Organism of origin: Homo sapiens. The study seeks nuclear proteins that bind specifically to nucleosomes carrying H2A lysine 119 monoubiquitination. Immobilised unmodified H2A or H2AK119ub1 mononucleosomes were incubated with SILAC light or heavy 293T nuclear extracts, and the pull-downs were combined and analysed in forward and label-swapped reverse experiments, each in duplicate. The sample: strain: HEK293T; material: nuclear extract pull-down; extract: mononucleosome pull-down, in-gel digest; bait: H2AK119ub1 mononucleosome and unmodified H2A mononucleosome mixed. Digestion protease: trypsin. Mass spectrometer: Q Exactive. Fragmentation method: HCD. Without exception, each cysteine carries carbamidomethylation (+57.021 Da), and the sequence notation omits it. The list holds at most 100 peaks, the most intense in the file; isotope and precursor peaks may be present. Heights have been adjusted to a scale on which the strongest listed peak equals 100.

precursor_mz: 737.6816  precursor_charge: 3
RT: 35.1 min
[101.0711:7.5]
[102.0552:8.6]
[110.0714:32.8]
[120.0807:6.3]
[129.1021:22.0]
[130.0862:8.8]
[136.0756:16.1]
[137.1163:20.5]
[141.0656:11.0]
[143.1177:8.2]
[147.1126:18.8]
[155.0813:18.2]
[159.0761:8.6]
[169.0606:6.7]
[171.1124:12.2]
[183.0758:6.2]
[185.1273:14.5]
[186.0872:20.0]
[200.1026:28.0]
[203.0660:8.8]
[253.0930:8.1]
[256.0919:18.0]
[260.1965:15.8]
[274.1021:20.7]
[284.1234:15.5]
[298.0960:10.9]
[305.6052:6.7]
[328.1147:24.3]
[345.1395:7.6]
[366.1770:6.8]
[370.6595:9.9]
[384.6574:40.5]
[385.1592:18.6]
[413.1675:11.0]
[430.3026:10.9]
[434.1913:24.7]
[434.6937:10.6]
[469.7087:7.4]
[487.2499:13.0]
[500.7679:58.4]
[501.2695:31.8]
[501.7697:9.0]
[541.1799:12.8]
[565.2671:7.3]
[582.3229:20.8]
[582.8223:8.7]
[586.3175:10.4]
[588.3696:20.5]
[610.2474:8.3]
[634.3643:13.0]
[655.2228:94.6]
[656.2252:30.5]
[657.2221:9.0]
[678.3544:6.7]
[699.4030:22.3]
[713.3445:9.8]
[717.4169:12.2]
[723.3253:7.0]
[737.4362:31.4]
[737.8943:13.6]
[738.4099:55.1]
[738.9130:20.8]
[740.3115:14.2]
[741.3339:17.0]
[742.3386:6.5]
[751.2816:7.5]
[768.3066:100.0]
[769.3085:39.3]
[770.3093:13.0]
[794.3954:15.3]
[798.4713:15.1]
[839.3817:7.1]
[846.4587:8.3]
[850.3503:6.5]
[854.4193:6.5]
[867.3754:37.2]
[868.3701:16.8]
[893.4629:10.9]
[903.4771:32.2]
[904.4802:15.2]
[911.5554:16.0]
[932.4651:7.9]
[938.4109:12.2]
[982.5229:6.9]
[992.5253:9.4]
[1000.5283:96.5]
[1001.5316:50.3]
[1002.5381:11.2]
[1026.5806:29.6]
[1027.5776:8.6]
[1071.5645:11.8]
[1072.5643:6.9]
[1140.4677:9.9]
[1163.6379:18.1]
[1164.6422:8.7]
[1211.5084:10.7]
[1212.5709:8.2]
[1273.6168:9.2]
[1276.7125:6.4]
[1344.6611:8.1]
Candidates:
- HCDQNLVASDAPGEEGTGILK	high, 99%
Mods: only the fixed ones; Formula: C91H147N27O35S; Precursor mass error: -2.0 ppm; Explained intensity: 67%; Backbone bonds with an ion: 15 of 20; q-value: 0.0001; Measured neutral mass: 2210.023 Da
Assigned peaks: b6 (768.31); y10 (1000.53); b5 (655.22); y10(2+) (500.77); y10 isotope (1001.53); b6(2+) (384.66); b6 isotope (769.31); b7 (867.38); imm H (110.07); y9 (903.48); y10(2+) isotope (501.27); b5 isotope (656.23); b7(2+) (434.19); b5(2+) (328.11); y7-18 (699.40); y1-18 (129.10); internal ASD (274.10); y6 (588.37); y1 (147.11); b6(2+) isotope (385.16); internal PG (155.08); internal ASD-18 (256.09); y2 (260.20); internal DAP (284.12); y9 isotope (904.48); a6 (740.31); b6 2nd isotope (770.31); b4 (541.18); b8 (938.41); internal VA (171.11); y7 (717.42); y11 (1071.56); y10 2nd isotope (1002.54); internal AS-18 (141.07); internal PGEE (413.17); y4 (430.30); b2 (298.10); b11 (1211.51); b7(2+) isotope (434.69); b10 (1140.47); y13 (1273.62); y10(2+) 2nd isotope (501.77); y1-17 (130.09); internal SD (203.07); imm E (102.06); internal AS (159.08); y8 (846.46); internal VA-28 (143.12); y14 (1344.66); internal ASDA (345.14); imm Q (101.07); b6-17 (751.28); b8(2+) (469.71); a7 (839.38); y10-18 (982.52); y11 isotope (1072.56); b7-17 (850.35)